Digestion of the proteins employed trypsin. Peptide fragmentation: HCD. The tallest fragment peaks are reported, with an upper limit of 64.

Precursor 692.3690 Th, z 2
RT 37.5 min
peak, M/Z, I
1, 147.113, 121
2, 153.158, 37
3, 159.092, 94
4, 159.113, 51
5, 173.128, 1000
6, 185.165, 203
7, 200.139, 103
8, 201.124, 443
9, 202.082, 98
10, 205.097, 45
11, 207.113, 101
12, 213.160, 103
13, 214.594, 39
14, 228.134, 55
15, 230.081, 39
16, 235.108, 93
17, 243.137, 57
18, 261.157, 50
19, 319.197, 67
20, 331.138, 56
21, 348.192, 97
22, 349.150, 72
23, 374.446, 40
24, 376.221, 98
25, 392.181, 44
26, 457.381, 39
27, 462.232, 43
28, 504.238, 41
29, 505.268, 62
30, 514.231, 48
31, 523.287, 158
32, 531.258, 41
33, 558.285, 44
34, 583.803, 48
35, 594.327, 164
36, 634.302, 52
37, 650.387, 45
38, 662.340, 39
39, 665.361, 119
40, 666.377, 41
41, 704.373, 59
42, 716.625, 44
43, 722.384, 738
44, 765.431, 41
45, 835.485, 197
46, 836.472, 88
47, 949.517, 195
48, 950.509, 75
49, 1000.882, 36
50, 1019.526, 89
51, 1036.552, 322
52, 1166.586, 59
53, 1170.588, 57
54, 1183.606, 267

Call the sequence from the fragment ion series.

The uncharged mass of the precursor at m/z 692.3690 (2+) is 1382.723 Da.

Here is the y series, read from the C-terminus and starting from water plus a proton (19.018):
y1 147.113: +128.095 = K
y3 319.197: +172.084 = a gap (could be A + T, in either order)
y4 376.221: +57.024 = G
y5 523.287: +147.066 = F
y6 594.327: +71.040 = A
y7 665.361: +71.034 = A
y8 722.384: +57.023 = G
y10 949.517: +227.133 = a gap (could be A + R, or L/I + N, or Q + V, in either order)
y11 1036.552: +87.035 = S
y12 1183.606: +147.054 = F
Spacing between the final y ion and MH+: 200.12 = a gap (could be L/I + S, or T + V, in either order)

We read the b series from the N-terminus, starting from a proton (1.007):
b2 201.124: +200.117 = a gap (could be L/I + S, or T + V, in either order)
b3 348.192: +147.068 = F
b ion 662.340: +314.148 = a gap (could be Q + W, in either order)
b ion 1166.586: +504.246 = a stretch of undetermined residues
Remainder from the last b ion to MH+ minus water: 199.13 = a gap (could be A + K, in either order)

Given the precursor mass, the b ion at 1166.586 and the y ion at 319.197 break bonds that are 101.04 apart: T
Given the precursor mass, the b ion at 1166.586 and the y ion at 147.113 break bonds that are 71.04 apart: A

Together the steps give [gap 200.117]FS[gap 227.133]GAAFGTAK, with each open stretch written as its mass.

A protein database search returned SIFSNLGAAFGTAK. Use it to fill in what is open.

200.117: SI, 200.116 by calculation
227.133: NL, 227.127 by calculation
The peptide's calculated mass is 1382.719 Da.

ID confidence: confident, 99%
Identified fragments: 147.113 [y1], 173.128 [a2], 200.139 [y2-H2O], 201.124 [b2], 202.082 [int(SN)], 205.097 [int(FG)], 207.113 [int(FS-CO)], 228.134 [int(NL)], 235.108 [int(FS)], 319.197 [y3], 331.138 [int(FSN-H2O)], 348.192 [b3], 349.150 [int(FSN)], 376.221 [y4], 462.232 [int(IFSN)], 505.268 [y5-H2O], 523.287 [y5], 531.258 [b5-H2O], 583.803 [y12-NH3 2+], 594.327 [y6], 662.340 [b6], 665.361 [y7], 704.373 [y8-H2O], 722.384 [y8], 949.517 [y10], 1019.526 [y11-NH3], 1036.552 [y11], 1166.586 [b12], 1183.606 [y12]